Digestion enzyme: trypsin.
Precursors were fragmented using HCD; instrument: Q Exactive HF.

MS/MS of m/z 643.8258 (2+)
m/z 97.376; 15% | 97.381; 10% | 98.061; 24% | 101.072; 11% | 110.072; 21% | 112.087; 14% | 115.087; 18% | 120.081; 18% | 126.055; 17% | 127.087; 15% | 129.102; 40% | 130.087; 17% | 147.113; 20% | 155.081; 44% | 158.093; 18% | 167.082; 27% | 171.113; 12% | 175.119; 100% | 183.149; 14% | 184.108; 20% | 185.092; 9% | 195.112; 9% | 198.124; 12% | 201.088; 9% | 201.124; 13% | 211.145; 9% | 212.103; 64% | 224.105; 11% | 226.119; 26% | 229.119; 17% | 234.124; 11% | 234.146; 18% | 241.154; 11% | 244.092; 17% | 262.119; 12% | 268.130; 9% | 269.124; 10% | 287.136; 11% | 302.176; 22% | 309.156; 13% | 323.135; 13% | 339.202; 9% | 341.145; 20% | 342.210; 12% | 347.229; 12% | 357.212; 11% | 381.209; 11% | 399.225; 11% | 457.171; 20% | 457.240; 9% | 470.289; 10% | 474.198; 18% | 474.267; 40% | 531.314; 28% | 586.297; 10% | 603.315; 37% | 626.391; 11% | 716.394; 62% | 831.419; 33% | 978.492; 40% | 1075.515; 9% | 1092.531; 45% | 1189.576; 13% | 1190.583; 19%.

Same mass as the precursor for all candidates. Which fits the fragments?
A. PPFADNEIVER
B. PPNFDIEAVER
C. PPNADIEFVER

B, peptide PPNFDIEAVER. b and y ions matched in the spectrum: 4 for A, 10 for B and 6 for C.

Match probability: 0.99
Peak annotations:
112.087  Imm-R-NH3
120.081  Imm-F
158.093  y1-NH3
175.119  y1
195.112  b2
287.136  y2-NH3
309.156  b3
457.240  y4-NH3
474.198  internal-PNFD
474.267  y4
586.297  y10-H2O^2+
603.315  y5
716.394  y6
831.419  y7
978.492  y8
1075.515  y9-NH3
1092.531  y9
1189.576  y10
1190.583  y10 M+1